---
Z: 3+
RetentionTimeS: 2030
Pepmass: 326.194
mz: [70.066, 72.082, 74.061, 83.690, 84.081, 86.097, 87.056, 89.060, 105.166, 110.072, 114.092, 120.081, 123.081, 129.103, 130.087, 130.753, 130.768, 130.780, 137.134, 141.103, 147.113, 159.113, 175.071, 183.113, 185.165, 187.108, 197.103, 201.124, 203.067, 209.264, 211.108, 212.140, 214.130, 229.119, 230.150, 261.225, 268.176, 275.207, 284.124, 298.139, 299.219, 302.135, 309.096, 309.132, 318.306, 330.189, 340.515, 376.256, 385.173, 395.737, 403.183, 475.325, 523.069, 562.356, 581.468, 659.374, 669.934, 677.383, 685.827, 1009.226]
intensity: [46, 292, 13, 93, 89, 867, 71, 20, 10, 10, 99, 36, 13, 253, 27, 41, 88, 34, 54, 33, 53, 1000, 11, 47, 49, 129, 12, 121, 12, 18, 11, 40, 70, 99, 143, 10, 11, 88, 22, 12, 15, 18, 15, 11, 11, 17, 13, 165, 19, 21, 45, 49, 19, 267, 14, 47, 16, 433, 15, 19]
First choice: SVIDSVTKK 99%
Modified residues: none
Calculated monoisotopic mass: 975.5601 Da
Explained intensity: 81%
Protein's organism: Homo sapiens
Order not shown by the fragments: S1-V2
Peak annotations: imm(V) 72.08, y1++ 74.06, imm(K-NH3) 84.08, imm(L/I) 86.10, y1-H2O+ 129.10, y1-NH3+ 130.09, y1+ 147.11, a2+ 159.11, internal-DS-CO 175.07, internal-VT-H2O 183.11, b2+ 187.11, internal-VT 201.12, internal-DS 203.07, internal-TK-H2O 212.14, internal-ID 229.12, internal-TK 230.15, y2+ 275.21, internal-DSV-H2O 284.12, internal-DSV 302.14, y6-H2O++ 330.19, y3+ 376.26, y7++ 395.74, internal-DSVT 403.18, y4+ 475.33, y5+ 562.36, y6-H2O+ 659.37, y6+ 677.38

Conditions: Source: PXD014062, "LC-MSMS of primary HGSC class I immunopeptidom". This one is from Homo sapiens. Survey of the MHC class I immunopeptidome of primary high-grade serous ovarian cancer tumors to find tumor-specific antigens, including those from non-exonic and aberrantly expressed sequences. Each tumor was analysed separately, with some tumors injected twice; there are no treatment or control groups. Conditions of this sample: material: ovarian tumor tissue; clinical group: high-grade serous ovarian carcinoma; extract: MHC class I immunoprecipitated peptides (W6/32). The peptides went into the measurement without being digested by a protease. Analysis was carried out on Q Exactive HF.